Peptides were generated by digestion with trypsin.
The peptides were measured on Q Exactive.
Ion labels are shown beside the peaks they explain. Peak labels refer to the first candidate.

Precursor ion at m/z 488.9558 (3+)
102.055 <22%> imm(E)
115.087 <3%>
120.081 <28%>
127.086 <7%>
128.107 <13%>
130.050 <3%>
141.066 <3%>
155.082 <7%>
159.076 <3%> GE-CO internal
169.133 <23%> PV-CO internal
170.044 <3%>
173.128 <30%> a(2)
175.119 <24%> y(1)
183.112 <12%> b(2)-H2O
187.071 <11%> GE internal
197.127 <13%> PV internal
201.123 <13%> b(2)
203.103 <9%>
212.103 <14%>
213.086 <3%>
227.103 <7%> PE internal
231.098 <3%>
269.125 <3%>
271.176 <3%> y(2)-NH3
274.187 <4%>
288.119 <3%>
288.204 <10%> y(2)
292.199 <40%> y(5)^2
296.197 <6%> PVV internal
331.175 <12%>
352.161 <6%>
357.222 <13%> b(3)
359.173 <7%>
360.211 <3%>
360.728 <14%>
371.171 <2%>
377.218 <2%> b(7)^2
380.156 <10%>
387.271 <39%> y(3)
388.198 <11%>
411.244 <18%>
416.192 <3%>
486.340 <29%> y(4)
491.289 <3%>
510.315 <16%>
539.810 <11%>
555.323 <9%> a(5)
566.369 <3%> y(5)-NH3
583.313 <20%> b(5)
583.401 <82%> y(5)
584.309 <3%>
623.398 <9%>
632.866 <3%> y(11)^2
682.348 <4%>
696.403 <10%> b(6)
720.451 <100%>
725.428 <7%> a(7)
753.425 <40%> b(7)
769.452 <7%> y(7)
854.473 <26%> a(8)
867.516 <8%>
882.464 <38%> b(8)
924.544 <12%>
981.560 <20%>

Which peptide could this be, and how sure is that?
SLRPELGEPVVLR (confidence 99%)

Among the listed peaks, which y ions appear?
y1, y2, y3, y4, y5, y7 and y11.